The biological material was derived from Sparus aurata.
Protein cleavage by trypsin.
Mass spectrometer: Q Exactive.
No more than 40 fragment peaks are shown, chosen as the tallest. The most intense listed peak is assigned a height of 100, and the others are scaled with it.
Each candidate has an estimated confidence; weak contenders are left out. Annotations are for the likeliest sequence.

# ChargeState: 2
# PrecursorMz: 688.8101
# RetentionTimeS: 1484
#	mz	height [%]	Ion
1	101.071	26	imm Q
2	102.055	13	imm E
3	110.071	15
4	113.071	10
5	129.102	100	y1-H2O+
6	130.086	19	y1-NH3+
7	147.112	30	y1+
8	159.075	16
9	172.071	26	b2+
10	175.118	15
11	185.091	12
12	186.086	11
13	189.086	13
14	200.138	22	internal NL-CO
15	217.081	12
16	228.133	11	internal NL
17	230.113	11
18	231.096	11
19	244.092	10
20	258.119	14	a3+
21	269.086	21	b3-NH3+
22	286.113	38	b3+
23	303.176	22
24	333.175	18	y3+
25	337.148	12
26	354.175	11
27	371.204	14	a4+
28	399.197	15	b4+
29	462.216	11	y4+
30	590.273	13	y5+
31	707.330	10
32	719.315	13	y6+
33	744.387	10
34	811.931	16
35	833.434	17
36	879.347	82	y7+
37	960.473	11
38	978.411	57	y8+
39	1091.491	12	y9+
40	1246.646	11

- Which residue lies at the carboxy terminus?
  Lysine, K.

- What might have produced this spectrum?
  GNNLVC[+57.0215]EQEGEK (confidence 0.99)

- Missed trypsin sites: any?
  No missed sites.

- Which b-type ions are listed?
  b2, b3 and b4.